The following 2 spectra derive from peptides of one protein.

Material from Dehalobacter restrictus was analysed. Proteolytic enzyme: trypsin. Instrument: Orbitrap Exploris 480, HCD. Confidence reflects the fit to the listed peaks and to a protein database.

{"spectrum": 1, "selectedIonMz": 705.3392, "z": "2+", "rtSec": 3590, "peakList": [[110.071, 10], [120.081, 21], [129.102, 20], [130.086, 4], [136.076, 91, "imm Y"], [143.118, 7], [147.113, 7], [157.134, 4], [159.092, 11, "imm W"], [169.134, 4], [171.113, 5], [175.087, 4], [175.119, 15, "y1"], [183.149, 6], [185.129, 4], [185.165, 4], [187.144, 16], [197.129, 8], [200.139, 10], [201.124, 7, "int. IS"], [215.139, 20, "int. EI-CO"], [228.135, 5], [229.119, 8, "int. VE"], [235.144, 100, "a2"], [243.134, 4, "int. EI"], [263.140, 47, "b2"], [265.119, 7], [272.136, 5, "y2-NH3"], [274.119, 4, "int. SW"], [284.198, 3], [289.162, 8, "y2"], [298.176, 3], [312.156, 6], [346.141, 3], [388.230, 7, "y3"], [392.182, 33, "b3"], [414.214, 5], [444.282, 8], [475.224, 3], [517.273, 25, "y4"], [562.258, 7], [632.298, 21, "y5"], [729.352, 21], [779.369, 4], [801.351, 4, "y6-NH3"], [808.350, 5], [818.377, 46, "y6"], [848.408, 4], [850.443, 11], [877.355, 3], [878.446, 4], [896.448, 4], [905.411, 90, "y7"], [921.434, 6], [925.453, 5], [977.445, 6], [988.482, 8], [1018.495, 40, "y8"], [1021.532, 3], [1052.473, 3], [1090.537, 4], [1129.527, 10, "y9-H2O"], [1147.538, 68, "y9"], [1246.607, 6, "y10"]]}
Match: YVEISWDEVNR [near certain]

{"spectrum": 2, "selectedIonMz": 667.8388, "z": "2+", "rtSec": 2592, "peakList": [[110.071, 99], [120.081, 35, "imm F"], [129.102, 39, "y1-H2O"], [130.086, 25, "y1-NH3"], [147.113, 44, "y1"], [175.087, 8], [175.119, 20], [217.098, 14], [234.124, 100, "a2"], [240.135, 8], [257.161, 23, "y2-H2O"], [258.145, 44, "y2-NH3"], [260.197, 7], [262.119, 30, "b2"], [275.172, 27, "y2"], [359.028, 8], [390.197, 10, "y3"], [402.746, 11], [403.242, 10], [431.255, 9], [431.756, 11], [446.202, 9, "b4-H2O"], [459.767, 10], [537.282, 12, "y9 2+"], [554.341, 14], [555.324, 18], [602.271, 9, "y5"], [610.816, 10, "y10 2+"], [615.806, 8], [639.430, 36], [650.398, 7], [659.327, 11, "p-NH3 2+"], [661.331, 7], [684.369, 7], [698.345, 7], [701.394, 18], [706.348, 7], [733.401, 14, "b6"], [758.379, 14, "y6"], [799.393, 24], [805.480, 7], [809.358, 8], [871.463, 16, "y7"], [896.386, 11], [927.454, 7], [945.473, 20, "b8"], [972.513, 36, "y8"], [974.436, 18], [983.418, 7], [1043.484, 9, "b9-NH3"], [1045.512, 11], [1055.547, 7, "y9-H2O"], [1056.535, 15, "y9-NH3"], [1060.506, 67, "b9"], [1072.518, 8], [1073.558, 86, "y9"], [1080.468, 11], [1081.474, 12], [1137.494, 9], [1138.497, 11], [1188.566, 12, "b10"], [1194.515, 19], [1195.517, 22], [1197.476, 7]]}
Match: NFTTIRPDDQK [near certain]

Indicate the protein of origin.
STAS/SEC14 domain-containing protein (GQ588_11860, A0A857DJ17).

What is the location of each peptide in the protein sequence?
YVEISWDEVNR (8-18), NFTTIRPDDQK (58-68).

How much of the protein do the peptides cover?
Together they cover 22 out of 129 residues (17%).